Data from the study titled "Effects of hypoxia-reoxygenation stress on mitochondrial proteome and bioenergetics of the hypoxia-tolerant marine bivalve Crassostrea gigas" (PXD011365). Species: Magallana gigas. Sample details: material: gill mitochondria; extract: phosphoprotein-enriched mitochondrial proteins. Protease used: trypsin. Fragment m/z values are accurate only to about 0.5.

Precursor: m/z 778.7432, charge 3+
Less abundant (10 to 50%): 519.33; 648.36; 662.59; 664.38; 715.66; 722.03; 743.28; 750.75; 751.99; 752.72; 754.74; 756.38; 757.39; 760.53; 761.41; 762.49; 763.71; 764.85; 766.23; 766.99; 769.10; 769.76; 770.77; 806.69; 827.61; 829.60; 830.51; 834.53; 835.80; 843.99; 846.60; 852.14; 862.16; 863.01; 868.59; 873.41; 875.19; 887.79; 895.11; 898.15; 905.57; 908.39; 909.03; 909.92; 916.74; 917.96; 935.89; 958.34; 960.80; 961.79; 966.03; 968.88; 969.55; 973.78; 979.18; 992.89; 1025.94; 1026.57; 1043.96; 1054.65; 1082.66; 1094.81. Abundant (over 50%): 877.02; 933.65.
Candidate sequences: {"GLLNAIVINDKYDAWEVC[Carbamidomethyl]LK": "confident, 99%"}
Elemental formula: C106H168N26O31S
Precursor error: -0.5 ppm
Intensity explained: 38%
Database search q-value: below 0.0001
Observed mass: 2333.208 Da
Stretches of unproven order: G1-L2, N4-A5, N9-D13, V17-L19
Fragment assignments: 519.33 y4; 648.36 y5; 715.66 b13++; 722.03 y18+++; 770.77 y12++; 827.61 y13++; 834.53 y6; 843.99 b15++; 877.02 y14++; 905.57 y7; 908.39 b16++ or b9; 933.65 y15++; 1025.94 y17++; 1082.66 y18++; 1094.81 b19++